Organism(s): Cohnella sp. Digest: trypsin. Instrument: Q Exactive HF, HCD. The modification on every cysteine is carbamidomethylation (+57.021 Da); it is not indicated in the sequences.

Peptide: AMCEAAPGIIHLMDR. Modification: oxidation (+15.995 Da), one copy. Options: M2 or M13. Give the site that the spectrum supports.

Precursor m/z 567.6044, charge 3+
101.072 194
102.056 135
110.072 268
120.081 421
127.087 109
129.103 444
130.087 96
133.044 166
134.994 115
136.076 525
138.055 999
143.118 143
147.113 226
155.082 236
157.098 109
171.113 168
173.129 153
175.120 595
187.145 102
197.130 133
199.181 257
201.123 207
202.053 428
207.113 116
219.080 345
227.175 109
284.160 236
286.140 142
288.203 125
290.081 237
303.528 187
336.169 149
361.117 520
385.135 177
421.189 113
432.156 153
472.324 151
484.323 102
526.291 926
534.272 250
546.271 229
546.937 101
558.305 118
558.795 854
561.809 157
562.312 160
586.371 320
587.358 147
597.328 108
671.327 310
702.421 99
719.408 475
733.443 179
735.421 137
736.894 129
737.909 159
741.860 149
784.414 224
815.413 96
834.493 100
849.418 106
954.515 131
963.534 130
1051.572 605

Assigned site M2: AM[Oxidation]CEAAPGIIHLMDR. b2 at 219.080, y9++ at 526.291 and y9 at 1051.572 can be matched with the modification on M2, but not with it on M13.

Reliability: 99%
Fragment matches: 102.056 (imm(E)), 110.072 (imm(H)), 133.044 (imm(C(cam))), 155.082 (b2-CH4SO), 175.120 (y1), 219.080 (b2), 336.169 (y5++), 361.117 (CEA internal), 421.189 (y3), 432.156 (CEAA internal), 526.291 (y9++), 534.272 (y4), 546.271 (precursor-CH4SO+++), 561.809 (y10++), 562.312 (y10++ isotope), 597.328 (y11++), 671.327 (y5), 741.860 (y13++), 784.414 (y6), 954.515 (y8), 1051.572 (y9)